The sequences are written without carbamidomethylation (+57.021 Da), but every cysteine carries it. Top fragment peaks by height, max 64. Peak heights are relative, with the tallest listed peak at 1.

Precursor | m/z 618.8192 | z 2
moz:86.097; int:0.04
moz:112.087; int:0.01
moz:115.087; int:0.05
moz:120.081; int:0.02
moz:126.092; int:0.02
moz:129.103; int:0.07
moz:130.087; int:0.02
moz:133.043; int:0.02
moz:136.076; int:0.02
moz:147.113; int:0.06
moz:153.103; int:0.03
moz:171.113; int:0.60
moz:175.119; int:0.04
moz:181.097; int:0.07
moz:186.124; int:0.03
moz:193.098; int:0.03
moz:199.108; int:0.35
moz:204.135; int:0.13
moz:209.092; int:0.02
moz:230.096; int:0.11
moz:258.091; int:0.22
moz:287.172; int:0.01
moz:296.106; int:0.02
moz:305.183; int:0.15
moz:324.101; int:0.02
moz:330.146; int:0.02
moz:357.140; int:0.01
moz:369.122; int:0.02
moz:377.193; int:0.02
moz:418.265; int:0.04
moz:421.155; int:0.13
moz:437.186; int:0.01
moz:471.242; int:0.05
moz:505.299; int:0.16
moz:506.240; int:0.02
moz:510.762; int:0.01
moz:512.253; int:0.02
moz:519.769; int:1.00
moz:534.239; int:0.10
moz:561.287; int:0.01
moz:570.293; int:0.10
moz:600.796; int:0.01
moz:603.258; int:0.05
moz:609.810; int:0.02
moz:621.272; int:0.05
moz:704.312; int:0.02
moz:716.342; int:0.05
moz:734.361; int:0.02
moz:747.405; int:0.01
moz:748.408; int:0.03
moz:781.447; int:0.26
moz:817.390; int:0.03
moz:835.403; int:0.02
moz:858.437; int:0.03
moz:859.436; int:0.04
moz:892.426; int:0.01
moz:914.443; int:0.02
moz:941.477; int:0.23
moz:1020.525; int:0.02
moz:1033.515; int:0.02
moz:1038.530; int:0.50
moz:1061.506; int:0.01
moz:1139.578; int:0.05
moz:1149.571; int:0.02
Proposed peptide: PTPCYISITGK
Confidence in the match: firm, 99%
Other contenders: none
Precursor mass error: +1.5 ppm
Cleavages seen: 9 of 10
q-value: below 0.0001
Neutral mass: 1235.624 Da
Residues the ladder does not order: Y5-I6
Peak assignments: immonium L/I 86.097 | y1-H2O 129.103 | y1-NH3 130.087 | immonium C(cam) 133.043 | immonium Y 136.076 | y1 147.113 | a2 171.113 | b2-H2O 181.097 | y2-H2O 186.124 | b2 199.108 | y2 204.135 | PC-CO internal 230.096 | PC internal 258.091 | y3-H2O 287.172 | CY-CO internal 296.106 | y3 305.183 | CY internal 324.101 | y4 418.265 | PCY internal 421.155 | CYI internal 437.186 | y8++ 471.242 | y5 505.299 | y9-H2O++ 510.762 | y9++ 519.769 | PCYI internal 534.239 | y10-H2O++ 561.287 | y10++ 570.293 | precursor-H2O++ 609.810 | PCYIS internal 621.272 | PCYISI internal 734.361 | y7 781.447 | b8-H2O 914.443 | y8 941.477 | y9-H2O 1020.525 | y9 1038.530 | y10 1139.578

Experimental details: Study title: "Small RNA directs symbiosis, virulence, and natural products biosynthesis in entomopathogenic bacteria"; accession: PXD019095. Sample source (organism): Photorhabdus laumondii. Protease: trypsin. Acquisition was done on Q Exactive.